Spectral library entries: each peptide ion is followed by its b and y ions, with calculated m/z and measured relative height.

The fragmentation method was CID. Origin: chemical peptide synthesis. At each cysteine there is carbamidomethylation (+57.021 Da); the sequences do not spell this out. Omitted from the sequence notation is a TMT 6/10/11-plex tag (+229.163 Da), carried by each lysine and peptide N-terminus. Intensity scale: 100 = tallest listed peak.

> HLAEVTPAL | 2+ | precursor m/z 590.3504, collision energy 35
203.139  1.0 [y2+]
300.192  51.0 [y3+]
340.700  2.0 [b4++]
390.234  4.0 [b5++]
401.239  13.0 [y4+]
440.758  13.0 [b6++]
480.313  5.0 [b2+]
489.285  6.0 [b7++]
524.803  44.0 [b8++]
551.350  2.0 [b3+]
680.393  5.0 [b4+]
779.461  21.0 [b5+]
880.509  100.0 [b6+]

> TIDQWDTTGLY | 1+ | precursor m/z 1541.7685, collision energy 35
444.302  2.0 [b2+]
559.329  40.0 [b3+]
687.387  16.0 [b4+]
855.388  1.0 [y7+]
873.467  17.0 [b5+]
983.447  1.0 [y8+]
988.494  85.0 [b6+]
1089.541  20.0 [b7+]
1190.589  28.0 [b8+]
1247.611  42.0 [b9+]
1360.695  100.0 [b10+]

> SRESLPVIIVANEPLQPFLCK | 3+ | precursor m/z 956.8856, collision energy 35
301.677  1.4 [b3++]
376.276  11.0 [y1+]
447.259  5.5 [y5++]
473.303  4.1 [b2+]
499.795  5.5 [b7++]
511.289  2.7 [y6++]
536.306  11.0 [y2+]
556.337  16.4 [b8++]
602.346  1.4 [b3+]
612.879  35.6 [b9++]
649.390  8.2 [y3+]
680.878  4.1 [y9++]
689.378  2.7 [b4+]
754.954  19.2 [b12++]
773.418  2.7 [y11++]
796.459  6.8 [y4+]
802.462  8.2 [b5+]
819.475  5.5 [b13++]
822.953  4.1 [y12++]
868.001  8.2 [b14++]
879.495  5.5 [y13++]
893.512  100.0 [y5+]
899.515  5.5 [b6+]
936.037  16.4 [y14++]
985.571  1.4 [y15++]
988.573  57.5 [b16++]
998.583  6.8 [b7+]
1021.570  8.2 [y6+]
1034.097  2.7 [y16++]
1037.099  1.4 [b17++]
1090.639  2.7 [y17++]
1110.633  6.8 [b18++]
1111.667  12.3 [b8+]
1134.155  1.4 [y18++]
1134.654  8.2 [y7+]
1198.677  2.7 [y19++]
1224.751  9.6 [b9+]
1231.707  67.1 [y8+]
1247.190  6.8 [b20++]
1323.820  8.2 [b10+]
1360.750  8.2 [y9+]
1394.857  6.8 [b11+]
1474.793  8.2 [y10+]
1508.900  4.1 [b12+]
1545.830  5.5 [y11+]
1637.942  19.2 [b13+]
1644.898  4.1 [y12+]
1757.982  5.5 [y13+]
1848.079  1.4 [b15+]
1976.138  1.4 [b16+]

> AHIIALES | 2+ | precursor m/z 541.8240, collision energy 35
235.092  2.0 [y2+]
301.207  10.0 [b1+]
332.721  3.0 [b4++]
348.177  2.0 [y3+]
368.239  35.0 [b5++]
391.724  2.0 [y7++]
419.214  4.0 [y4+]
424.781  24.0 [b6++]
438.266  1.0 [b2+]
489.303  100.0 [b7++]
532.298  26.0 [y5+]
551.350  3.0 [b3+]
664.434  10.0 [b4+]
735.471  9.0 [b5+]
782.441  6.0 [y7+]
848.556  8.0 [b6+]